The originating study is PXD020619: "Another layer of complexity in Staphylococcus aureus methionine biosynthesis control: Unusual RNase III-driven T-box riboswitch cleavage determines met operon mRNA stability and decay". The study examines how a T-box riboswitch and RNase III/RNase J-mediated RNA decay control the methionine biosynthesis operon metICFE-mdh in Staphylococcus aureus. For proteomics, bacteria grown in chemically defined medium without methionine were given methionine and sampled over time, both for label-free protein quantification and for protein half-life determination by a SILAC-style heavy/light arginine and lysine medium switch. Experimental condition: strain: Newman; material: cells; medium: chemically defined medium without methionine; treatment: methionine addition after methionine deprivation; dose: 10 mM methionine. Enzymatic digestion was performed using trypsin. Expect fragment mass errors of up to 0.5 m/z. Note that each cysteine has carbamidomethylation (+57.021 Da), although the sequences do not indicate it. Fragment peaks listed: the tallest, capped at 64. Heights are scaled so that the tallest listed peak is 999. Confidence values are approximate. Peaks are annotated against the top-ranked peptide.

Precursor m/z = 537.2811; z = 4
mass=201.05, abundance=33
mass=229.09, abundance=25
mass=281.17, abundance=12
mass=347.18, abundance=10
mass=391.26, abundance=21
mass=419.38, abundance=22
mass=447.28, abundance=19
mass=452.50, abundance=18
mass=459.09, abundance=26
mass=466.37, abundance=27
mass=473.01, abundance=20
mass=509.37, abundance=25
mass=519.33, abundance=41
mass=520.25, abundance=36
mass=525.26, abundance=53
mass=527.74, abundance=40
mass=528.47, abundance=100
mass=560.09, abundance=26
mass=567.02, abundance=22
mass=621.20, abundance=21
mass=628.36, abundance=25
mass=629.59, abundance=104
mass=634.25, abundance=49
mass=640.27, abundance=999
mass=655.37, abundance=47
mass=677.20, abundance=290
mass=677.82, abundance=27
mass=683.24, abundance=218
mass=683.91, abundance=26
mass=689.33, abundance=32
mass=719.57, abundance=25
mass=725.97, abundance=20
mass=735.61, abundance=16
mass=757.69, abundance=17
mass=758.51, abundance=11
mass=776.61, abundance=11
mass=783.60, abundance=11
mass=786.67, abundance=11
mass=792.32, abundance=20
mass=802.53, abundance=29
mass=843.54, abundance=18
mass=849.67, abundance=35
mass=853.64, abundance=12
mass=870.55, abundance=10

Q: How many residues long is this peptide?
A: It contains 19 residues.

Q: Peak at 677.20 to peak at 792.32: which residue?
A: The residue mass of aspartate (D) is 115.03, which matches the gap of 115.12.

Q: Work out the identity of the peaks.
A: y6 (689.33); y12^2+ (677.82); y14^3+ (528.47); y15^2+ (849.67); y17^3+ (640.27); y18^3+ (683.24); b2 (229.09); b6 (677.20); b7 (792.32); b11^2+ (628.36); b17^3+ (629.59); a2 (201.05)

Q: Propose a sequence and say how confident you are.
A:
1. VEGYDLDHVKVDSTLQSLK | 0.99

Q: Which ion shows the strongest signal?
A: It is y17^3+ at m/z 640.27: the last 17 residues (GYDLDHVKVDSTLQSLK), charge 3+.